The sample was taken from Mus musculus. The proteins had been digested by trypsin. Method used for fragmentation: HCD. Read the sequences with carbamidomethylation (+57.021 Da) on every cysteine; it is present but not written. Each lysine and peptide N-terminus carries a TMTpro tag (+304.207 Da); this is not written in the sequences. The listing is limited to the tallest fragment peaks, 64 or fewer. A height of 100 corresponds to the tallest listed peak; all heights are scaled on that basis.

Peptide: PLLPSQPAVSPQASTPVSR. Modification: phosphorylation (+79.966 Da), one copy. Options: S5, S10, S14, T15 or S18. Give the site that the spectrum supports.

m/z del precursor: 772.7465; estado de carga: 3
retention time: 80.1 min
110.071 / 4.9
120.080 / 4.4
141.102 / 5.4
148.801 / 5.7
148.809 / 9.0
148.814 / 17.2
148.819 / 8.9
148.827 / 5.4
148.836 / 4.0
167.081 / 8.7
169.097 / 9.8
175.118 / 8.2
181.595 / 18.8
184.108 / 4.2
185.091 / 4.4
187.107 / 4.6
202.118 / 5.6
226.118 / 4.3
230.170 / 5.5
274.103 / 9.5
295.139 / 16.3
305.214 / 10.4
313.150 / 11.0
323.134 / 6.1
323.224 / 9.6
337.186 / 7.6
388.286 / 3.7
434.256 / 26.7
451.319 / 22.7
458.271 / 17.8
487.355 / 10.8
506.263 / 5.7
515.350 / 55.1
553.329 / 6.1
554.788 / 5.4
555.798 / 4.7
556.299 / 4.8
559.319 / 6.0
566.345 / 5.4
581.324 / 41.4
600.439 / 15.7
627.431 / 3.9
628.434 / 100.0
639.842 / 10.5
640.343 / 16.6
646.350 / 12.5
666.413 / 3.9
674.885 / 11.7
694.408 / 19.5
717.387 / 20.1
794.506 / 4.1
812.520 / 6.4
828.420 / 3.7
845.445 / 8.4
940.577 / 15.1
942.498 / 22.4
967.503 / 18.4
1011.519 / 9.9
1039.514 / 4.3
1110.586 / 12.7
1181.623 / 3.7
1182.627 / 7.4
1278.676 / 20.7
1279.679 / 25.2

What is seen for y6 at 646.350, y7 at 717.387 and y9 at 942.498 fits S10 and does not fit S14. Evidence: b5 at 812.520 and b6 at 940.577. Fits S10. Does not fit S5. Fits S10, not T15: y6 at 646.350, y7 at 717.387 and y9 at 942.498. It sits on S10: PLLPSQPAVS[Phospho]PQASTPVSR.

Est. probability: 0.99
What each peak is: 141.102 (PA-CO internal) | 167.081 (PS-H2O internal) | 169.097 (PA internal) | 175.118 (y1) | 185.091 (PS internal) | 187.107 (VS internal) | 226.118 (QP internal) | 295.139 (PSQ-H2O internal) | 305.214 (cleaved tag) | 313.150 (PSQ internal) | 458.271 (y4) | 487.355 (a2) | 506.263 (y10-H3PO4++) | 515.350 (b2) | 555.798 (y11-H3PO4++) | 556.299 (y11-H3PO4++ isotope) | 559.319 (y5) | 600.439 (a3) | 628.434 (b3) | 639.842 (y13-H3PO4++) | 646.350 (y6) | 717.387 (y7) | 794.506 (b5-H2O) | 812.520 (b5) | 828.420 (y8-NH3) | 845.445 (y8) | 940.577 (b6) | 942.498 (y9) | 1011.519 (y10-H3PO4) | 1110.586 (y11-H3PO4) | 1181.623 (y12-H3PO4) | 1278.676 (y13-H3PO4) | 1279.679 (y13-H3PO4 isotope)